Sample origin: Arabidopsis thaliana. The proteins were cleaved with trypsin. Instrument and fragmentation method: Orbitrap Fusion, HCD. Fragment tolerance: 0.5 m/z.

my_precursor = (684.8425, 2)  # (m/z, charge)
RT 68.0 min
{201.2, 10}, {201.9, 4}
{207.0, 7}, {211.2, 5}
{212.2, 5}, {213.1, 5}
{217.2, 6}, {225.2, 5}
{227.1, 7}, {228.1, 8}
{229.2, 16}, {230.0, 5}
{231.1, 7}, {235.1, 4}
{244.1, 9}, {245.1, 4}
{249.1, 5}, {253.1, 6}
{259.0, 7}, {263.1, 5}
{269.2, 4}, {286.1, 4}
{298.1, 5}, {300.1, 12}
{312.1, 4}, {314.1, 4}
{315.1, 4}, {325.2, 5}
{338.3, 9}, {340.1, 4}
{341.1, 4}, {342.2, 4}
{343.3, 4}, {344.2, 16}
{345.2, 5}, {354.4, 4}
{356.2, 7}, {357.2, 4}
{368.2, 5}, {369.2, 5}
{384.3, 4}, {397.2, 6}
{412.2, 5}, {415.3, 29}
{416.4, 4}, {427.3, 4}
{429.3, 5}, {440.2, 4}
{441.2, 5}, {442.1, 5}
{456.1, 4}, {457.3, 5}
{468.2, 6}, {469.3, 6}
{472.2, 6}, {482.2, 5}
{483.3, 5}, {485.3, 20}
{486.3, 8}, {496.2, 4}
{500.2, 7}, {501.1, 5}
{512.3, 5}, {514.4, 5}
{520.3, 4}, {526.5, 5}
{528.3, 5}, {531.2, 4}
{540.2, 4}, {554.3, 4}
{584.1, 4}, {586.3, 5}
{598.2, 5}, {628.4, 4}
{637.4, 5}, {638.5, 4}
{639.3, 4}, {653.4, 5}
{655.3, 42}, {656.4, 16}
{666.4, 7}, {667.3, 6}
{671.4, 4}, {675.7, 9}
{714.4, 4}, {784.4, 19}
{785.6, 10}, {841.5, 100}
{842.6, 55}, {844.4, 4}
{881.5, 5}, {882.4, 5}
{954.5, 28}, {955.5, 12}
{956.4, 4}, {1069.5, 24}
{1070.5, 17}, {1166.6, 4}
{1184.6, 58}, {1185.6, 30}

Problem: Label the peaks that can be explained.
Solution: [(338.3, "y2+ +YR"), (485.3, "y3+ +F"), (655.3, "y5+ +GI"), (784.4, "y6+ +E"), (841.5, "y7+ +G"), (954.5, "y8+ +L"), (1069.5, "y9+ +D"), (1184.6, "y10+ +D"), (300.1, "b3+ +ALD"), (415.3, "b4+ +D"), (528.3, "b5+ +L"), (714.4, "b7+ +GE"), (468.2, "y3-NH3+"), (637.4, "y5-H2O+"), (397.2, "b4-H2O+"), (675.7, "precursor-H2O++"), (416.4, "b4+ isotope"), (486.3, "y3+ isotope"), (656.4, "y5+ isotope"), (785.6, "y6+ isotope"), (842.6, "y7+ isotope"), (955.5, "y8+ isotope"), (1070.5, "y9+ isotope"), (1185.6, "y10+ isotope")]

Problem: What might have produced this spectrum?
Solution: ALDDLGEGIFYR
How sure: very strong, 99%

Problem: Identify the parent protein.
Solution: Uncharacterized protein (AN1_LOCUS20813, A0A654FX26), residues 207 to 218; number of other genes with the same peptide: 2.

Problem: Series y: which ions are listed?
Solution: y2, y3, y5, y6, y7, y8, y9 and y10.

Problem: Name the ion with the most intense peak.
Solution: The m/z 841.5 peak is y7+, meaning the last 7 residues (GEGIFYR), charge 1+.

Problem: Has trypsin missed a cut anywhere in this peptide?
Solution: No missed sites.